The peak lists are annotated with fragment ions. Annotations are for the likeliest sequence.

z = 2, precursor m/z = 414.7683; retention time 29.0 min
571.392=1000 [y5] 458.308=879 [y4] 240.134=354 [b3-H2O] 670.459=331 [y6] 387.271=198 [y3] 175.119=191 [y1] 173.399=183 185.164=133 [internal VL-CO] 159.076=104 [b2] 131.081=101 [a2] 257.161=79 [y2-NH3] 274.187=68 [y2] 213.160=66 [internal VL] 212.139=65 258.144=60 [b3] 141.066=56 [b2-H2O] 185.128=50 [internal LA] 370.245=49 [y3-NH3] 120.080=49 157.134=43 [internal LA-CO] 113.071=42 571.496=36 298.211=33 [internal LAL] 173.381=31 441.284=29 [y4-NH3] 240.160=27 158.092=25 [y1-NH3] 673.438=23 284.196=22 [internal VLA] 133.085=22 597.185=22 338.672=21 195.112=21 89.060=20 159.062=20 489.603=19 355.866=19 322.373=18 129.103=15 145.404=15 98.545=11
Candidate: GTVLALVR
Match probability: 0.99
Alternative assignments: none
Modifications: none | Chemical formula: C37H69N11O10 | Precursor error: -1.0 ppm | Backbone bonds with an ion: 6 of 7 | From protein: Acyl-CoA dehydrogenase (acdA1, A0A0D8FY89) | Position in protein: 176-183 | Protein's organism: Ferrimicrobium acidiphilum | Measured neutral mass: 827.522 Da

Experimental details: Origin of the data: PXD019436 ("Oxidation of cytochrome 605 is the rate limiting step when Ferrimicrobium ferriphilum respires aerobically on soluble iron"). The origin of the sample is Ferrimicrobium acidiphilum DSM 19497. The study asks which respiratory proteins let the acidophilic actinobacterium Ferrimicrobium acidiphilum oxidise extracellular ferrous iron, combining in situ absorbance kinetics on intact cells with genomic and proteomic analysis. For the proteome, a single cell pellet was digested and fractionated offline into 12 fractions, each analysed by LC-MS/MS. Conditions of this sample: run type: fraction series; strain: DSM 19497; material: cells; fraction: basic reverse phase fraction 10. The enzyme used for digestion was trypsin. For these measurements the instrument was Orbitrap Fusion and fragmentation was done by HCD.